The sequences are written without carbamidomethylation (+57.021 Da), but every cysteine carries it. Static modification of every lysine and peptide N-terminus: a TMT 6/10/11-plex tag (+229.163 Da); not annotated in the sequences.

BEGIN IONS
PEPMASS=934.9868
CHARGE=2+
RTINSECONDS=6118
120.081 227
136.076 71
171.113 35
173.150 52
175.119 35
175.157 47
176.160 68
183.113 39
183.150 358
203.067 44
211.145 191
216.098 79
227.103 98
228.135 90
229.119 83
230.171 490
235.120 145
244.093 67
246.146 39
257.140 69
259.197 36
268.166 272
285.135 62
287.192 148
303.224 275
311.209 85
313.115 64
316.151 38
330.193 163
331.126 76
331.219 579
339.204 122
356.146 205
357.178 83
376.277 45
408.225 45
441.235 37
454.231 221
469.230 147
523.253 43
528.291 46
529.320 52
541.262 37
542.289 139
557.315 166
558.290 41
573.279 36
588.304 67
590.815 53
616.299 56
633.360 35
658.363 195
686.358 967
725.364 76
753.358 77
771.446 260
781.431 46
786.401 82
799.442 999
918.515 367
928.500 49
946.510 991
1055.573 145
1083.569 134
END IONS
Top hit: TPEELFHPLGADSQV (near certain, 99%)
Molecular formula: C81[13C]4H130N19[15N]O27
Theoretical neutral mass: 1867.9519 Da
Error: +3.8 ppm
Share of listed intensity explained: 88%
Backbone bonds with an ion: 8 of 14
Protein: Solute carrier family 2, facilitated glucose transporter member 1 (Slc2a1, P17809)
Observed mass: 1867.959 Da
Labelled peaks: 120.081 imm(F) | 171.113 internal LG | 183.150 internal PL-CO | 203.067 internal DS | 211.145 internal PL | 216.098 internal SQ | 227.103 internal PE | 228.135 y2-H2O | 229.119 y2-NH3 | 230.171 intact tag | 235.120 internal HP | 244.093 internal GAD | 246.146 y2 | 257.140 internal FH-CO | 268.166 internal PLG | 285.135 internal FH | 303.224 a1 | 313.115 internal DSQ-H2O | 316.151 y3-NH3 | 331.126 internal DSQ | 331.219 b1 | 339.204 internal PLGA | 356.146 internal PEE | 357.178 internal LGAD | 454.231 internal PLGAD | 469.230 internal PEEL | 529.320 a3 | 541.262 internal PLGADS | 542.289 b7++ | 557.315 b3 | 590.815 b8++ | 616.299 internal PEELF | 658.363 a4 | 686.358 b4 | 753.358 internal PEELFH | 771.446 a5 | 781.431 b5-H2O | 786.401 y8 | 799.442 b5 | 918.515 a6 | 928.500 b6-H2O | 946.510 b6 | 1055.573 a7 | 1083.569 b7

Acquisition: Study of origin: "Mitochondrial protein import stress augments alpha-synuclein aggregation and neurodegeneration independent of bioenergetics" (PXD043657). The sample was taken from Mus musculus. Recorded for this sample: material: spinal cord, Triton X-100 insoluble fraction; extract: 0.5% Triton X-100 insoluble fraction. The sample was digested using trypsin. Instrument of acquisition: Orbitrap Fusion Lumos.